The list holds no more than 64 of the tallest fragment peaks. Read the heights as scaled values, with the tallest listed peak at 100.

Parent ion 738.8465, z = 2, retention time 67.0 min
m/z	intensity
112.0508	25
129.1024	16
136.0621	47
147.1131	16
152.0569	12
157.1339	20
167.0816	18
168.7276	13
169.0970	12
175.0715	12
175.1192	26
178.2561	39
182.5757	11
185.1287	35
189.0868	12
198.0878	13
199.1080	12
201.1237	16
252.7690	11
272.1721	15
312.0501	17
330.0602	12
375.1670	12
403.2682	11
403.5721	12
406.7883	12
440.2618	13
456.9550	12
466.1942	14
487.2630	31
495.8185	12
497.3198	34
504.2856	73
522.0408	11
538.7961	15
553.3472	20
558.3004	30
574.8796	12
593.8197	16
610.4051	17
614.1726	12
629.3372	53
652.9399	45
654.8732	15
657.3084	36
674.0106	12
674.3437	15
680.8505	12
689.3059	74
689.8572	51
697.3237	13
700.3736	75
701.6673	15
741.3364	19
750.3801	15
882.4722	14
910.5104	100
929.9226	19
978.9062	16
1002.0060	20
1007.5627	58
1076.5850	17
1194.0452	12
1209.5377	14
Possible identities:
  SSQS[Phospho]PPLAAAGPSAR (prob. 99%)
Formula: C58H98N19O24P
Error: +1.0 ppm
Bonds covered: 8 of 14
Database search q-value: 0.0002
Residues whose order the peaks leave open: Q3-S4, P6-L7, G11-A14
Annotation: 175.07 (b(2)), 175.12 (y(1)), 487.26 (y(5)), 504.29 (y(11)^2+), 538.80 (y(12)-H3PO4^2+), 558.30 (y(6)), 629.34 (y(7)), 689.86 (precursor-H3PO4^2+), 700.37 (y(8)), 750.38 (b(8)-H3PO4), 910.51 (y(10)), 1007.56 (y(11)), 1076.59 (y(12)-H3PO4)

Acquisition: The sample was prepared from Mus musculus. Experimental condition: material: cerebellar neural progenitor cells (primary culture); extract: phosphopeptides. Digestion protease: trypsin. The mass spectrometer was LTQ Orbitrap Elite.